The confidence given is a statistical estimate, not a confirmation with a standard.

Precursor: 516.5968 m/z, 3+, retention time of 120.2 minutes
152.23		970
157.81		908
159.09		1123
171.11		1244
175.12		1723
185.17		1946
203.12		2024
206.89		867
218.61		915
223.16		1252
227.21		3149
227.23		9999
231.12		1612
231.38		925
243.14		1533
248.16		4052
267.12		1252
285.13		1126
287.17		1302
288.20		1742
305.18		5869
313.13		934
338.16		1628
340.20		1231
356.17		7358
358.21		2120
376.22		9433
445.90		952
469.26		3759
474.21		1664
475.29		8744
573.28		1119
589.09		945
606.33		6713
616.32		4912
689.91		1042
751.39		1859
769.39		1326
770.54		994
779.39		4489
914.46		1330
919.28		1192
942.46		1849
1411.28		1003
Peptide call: AFHIFYYMVAGTK, 99%
Monoisotopic mass: 1546.7643 Da
Precursor error: +2.8 ppm
Protein match: Myosin-11a isoform X1 (myh11a, A0A8M9QFE6)
Taxon: Danio rerio
Fragment ions: internal VA at 171.11 | internal MV-CO at 203.12 | internal MV at 231.12 | y2 at 248.16 | internal FH at 285.13 | y3-H2O at 287.17 | y3 at 305.18 | b3-H2O at 338.16 | b3 at 356.17 | y4-H2O at 358.21 | y4 at 376.22 | b4 at 469.26 | y5 at 475.29 | y6 at 606.33 | b5 at 616.32 | a6 at 751.39 | y7 at 769.39 | b6 at 779.39 | b7 at 942.46

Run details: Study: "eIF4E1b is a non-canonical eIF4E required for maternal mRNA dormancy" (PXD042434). Sample source (organism): Danio rerio. Cleavage enzyme: trypsin. Fragmented using HCD.